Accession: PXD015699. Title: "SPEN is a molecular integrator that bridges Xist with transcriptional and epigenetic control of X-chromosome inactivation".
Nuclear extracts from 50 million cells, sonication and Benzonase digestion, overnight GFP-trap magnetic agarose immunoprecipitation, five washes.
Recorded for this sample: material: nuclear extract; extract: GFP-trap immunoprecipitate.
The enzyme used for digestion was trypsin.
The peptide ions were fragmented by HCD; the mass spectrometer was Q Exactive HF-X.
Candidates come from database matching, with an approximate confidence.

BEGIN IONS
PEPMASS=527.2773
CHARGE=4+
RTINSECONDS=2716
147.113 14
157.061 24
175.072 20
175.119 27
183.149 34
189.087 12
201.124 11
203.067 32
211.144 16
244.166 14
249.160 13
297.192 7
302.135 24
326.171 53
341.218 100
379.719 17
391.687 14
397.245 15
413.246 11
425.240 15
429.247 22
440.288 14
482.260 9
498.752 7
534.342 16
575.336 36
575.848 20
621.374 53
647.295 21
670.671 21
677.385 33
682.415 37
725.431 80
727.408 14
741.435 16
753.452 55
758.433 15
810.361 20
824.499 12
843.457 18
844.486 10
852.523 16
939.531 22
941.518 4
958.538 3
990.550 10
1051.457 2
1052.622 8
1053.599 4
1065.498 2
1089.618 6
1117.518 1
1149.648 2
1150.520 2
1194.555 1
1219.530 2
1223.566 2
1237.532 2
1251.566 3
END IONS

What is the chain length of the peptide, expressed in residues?
Peptide length = 19 residues.

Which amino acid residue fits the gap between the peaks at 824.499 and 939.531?
For a gap of 115.032, the match is aspartate (D), with residue mass 115.027.

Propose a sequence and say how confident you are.
TSDKNTYFPLDVPAKGPQK (99%)

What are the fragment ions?
725.43 = y(7), 326.17 = internal PLD, 575.34 = y(11)²⁺, 939.53 = y(9), 429.25 = y(4), 647.30 = b(6), 810.36 = b(7), 425.24 = internal PLDV, 147.11 = y(1), 189.09 = b(2), 824.50 = y(8), 1052.62 = y(10), 297.19 = internal PAK

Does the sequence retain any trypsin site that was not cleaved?
2, located after K4 and K15.